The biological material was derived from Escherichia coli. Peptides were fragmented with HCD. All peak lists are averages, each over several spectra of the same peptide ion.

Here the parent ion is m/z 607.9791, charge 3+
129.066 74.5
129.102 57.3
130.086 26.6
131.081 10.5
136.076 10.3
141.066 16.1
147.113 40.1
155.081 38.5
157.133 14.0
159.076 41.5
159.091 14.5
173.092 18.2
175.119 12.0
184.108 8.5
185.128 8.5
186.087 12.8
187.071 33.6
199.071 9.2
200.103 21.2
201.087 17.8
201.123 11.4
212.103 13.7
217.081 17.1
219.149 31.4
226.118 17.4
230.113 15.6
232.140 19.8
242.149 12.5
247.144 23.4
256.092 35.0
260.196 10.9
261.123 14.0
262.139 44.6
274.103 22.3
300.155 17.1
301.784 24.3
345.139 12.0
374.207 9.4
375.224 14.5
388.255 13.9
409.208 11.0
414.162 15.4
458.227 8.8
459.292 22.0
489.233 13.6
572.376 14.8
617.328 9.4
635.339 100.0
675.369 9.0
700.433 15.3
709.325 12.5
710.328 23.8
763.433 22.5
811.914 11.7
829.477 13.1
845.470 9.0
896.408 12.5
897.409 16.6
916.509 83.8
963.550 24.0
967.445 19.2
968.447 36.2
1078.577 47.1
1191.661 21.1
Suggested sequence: AGAGTD(ox)AAIDSLKPYLDK
Probability correct: 85%
Other contenders: AGAGTD(ox)AAIDSIKPYLDK (confidence 15%)
Elemental formula: C79H128N20O29 | Calculated monoisotopic mass: 1820.9156 Da | Matched intensity: 44% | Residues whose order the peaks leave open: A1-G2, G4-A8, S11-L12, P14-Y15
Fragment assignments under the best match:
129.066 74.5 = b2
129.102 57.3 = y1-H2O
130.086 26.6 = y1-NH3
131.081 10.5 = n/a
136.076 10.3 = imm(Y)
141.066 16.1 = n/a
147.113 40.1 = y1
155.081 38.5 = n/a
157.133 14.0 = n/a
159.076 41.5 = n/a
159.091 14.5 = n/a
173.092 18.2 = n/a
175.119 12.0 = n/a
184.108 8.5 = n/a
185.128 8.5 = n/a
186.087 12.8 = int GAG
187.071 33.6 = n/a
199.071 9.2 = n/a
200.103 21.2 = b3
201.087 17.8 = n/a
201.123 11.4 = n/a
212.103 13.7 = int AGT-H2O
217.081 17.1 = n/a
219.149 31.4 = n/a
226.118 17.4 = n/a
230.113 15.6 = int AGT
232.140 19.8 = n/a
242.149 12.5 = n/a
247.144 23.4 = n/a
256.092 35.0 = n/a
260.196 10.9 = n/a
261.123 14.0 = n/a
262.139 44.6 = y2
274.103 22.3 = int D(ox)AA
300.155 17.1 = int AID
301.784 24.3 = n/a
345.139 12.0 = n/a
374.207 9.4 = int PYL
375.224 14.5 = y3
388.255 13.9 = n/a
409.208 11.0 = n/a
414.162 15.4 = n/a
458.227 8.8 = n/a
459.292 22.0 = n/a
489.233 13.6 = int PYLD
572.376 14.8 = n/a
617.328 9.4 = y5-H2O
635.339 100.0 = y5
675.369 9.0 = n/a
700.433 15.3 = n/a
709.325 12.5 = n/a
710.328 23.8 = n/a
763.433 22.5 = y6
811.914 11.7 = y15 2+
829.477 13.1 = n/a
845.470 9.0 = n/a
896.408 12.5 = n/a
897.409 16.6 = n/a
916.509 83.8 = n/a
963.550 24.0 = y8
967.445 19.2 = n/a
968.447 36.2 = n/a
1078.577 47.1 = y9
1191.661 21.1 = y10